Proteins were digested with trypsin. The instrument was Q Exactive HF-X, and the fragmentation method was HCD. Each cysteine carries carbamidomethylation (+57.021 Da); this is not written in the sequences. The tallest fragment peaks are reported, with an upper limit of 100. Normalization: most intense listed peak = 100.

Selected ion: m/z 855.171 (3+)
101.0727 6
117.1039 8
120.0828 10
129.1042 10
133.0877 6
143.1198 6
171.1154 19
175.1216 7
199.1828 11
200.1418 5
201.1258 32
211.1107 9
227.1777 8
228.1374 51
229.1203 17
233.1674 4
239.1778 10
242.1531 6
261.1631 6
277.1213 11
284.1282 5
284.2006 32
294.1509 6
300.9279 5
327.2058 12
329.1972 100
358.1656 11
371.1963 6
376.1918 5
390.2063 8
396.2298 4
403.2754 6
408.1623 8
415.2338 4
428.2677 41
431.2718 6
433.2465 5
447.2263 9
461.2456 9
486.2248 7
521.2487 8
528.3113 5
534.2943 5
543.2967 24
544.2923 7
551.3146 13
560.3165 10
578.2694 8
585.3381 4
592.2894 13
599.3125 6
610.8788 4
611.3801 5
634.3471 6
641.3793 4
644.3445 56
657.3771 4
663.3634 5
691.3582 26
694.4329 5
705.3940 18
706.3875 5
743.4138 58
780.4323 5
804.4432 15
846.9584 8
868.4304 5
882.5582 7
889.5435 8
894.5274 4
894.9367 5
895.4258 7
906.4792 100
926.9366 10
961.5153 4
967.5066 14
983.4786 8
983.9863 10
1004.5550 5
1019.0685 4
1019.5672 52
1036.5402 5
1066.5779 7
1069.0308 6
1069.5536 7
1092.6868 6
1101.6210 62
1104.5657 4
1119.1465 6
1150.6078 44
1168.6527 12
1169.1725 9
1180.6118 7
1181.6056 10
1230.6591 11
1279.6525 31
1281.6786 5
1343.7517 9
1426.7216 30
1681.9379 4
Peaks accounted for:
| m/z | ion |
|---|---|
| 101.0727 | imm. Q |
| 120.0828 | imm. F |
| 175.1216 | y1 |
| 200.1418 | a2 |
| 211.1107 | b2-NH3 |
| 228.1374 | b2 |
| 327.2058 | b3 |
| 396.2298 | b4-H2O |
| 551.3146 | y10^2 |
| 610.8788 | b11^2 |
| 611.3801 | b11^2 M+1 |
| 663.3634 | y12-H2O^2 |
| 705.3940 | y6 |
| 882.5582 | b8 |
| 889.5435 | y8 |
| 1004.5550 | y9 |
| 1019.0685 | y18^2 |
| 1092.6868 | b10 |
| 1101.6210 | y10 |
| 1119.1465 | y20^2 |
| 1168.6527 | y21^2 |
| 1230.6591 | y11 |
| 1343.7517 | y12 |
| 1681.9379 | y15 |
Possible peptides:
#1 VQVSIIKNPLQIEPDALFQLAAR: 0.99
PTMs: none
Bond coverage: 12 of 22
Protein: Phosphoribosyltransferase family protein (RAK27_13170, A0AAW9JVH8)
Neutral mass: 2562.491 Da
Probably co-isolated: VAIFEMLYVTDVPGR (2+, m/z 855.46): b2 171.1154, b3 284.2006, y3 329.1972, y4 428.2677, b4 431.2718, y5 543.2967, b5 560.3165, y6 644.3445, b6 691.3582, y7 743.4138, b7 804.4432, y8 906.4792, b8 967.5066, y9 1019.5672, b9 1066.5779, y10 1150.6078, y11 1279.6525, y12 1426.7216